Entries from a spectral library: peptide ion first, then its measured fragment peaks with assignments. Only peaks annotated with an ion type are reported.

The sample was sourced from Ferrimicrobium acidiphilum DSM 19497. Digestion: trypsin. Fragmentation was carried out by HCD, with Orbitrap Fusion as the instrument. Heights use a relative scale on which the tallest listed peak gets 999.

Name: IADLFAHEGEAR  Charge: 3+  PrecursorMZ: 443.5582
120.0807|224 F immonium
157.1335|375 a2
175.1190|62 y1
185.1285|192 b2
201.1235|185 int. DL-CO
209.1029|45 int. AH
229.1188|125 int. DL
246.1564|343 y2
300.1557|251 b3
349.6647|444 y6²⁺
376.1854|110 int. DLF
385.1837|249 y7²⁺
432.2203|295 y4
447.2241|83 int. ADLF
458.7179|471 y8²⁺
515.2595|404 y9²⁺
561.2634|447 y5
563.7670|39 y10-H2O²⁺
572.7735|710 y10²⁺
599.2860|64 y11-H2O²⁺
608.2918|999 y11²⁺
698.3214|771 y6
769.3577|854 y7
916.4257|378 y8
Posterior probability: 99%

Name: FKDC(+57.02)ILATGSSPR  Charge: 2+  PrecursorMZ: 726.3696
272.1696|42 y2
276.0637|58 int. DC(+57.02)
276.1691|138 b2
389.1490|89 int. DC(+57.02)I
391.1968|119 b3
503.2557|199 y5
551.2294|63 b4
604.3032|246 y6
636.3138|78 a5
652.8342|233 y12²⁺
664.3096|109 b5
675.3403|472 y7
717.3609|112 p-H2O²⁺
749.4017|62 a6
771.3998|58 y8-NH3
777.3917|97 b6
788.4249|815 y8
848.4407|65 b7
901.5057|223 y9
949.4803|61 b8
1061.5405|306 y10
1159.5410|51 y11-NH3
1176.5654|999 y11
Posterior probability: 99%

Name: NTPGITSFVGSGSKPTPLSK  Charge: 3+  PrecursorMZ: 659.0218
188.1019|177 a2
216.0969|122 b2
234.1434|23 y2
268.1641|43 int. PGI
444.2819|38 y4
529.7928|28 y11²⁺
587.3251|683 y18³⁺
587.6595|999 y18³⁺ 13C
603.3121|27 int. PGITSF
621.0059|25 y19³⁺
621.3376|36 y19³⁺ 13C
642.3848|88 y6
652.8705|30 y13²⁺
653.0186|108 p-H2O³⁺
653.3531|340 p-NH3³⁺
696.3835|52 y14²⁺
696.8810|75 y14²⁺ 13C
746.9042|173 y15²⁺
747.4057|270 y15²⁺ 13C
803.4462|65 y16²⁺
803.9469|83 y16²⁺ 13C
831.9584|170 y17²⁺
832.4584|191 y17²⁺ 13C
871.4786|50 y18-H2O²⁺
880.4844|790 y18²⁺
880.9855|947 y18²⁺ 13C
1058.5876|138 y11
1157.6600|44 y12
1304.7185|32 y13
Posterior probability: 99%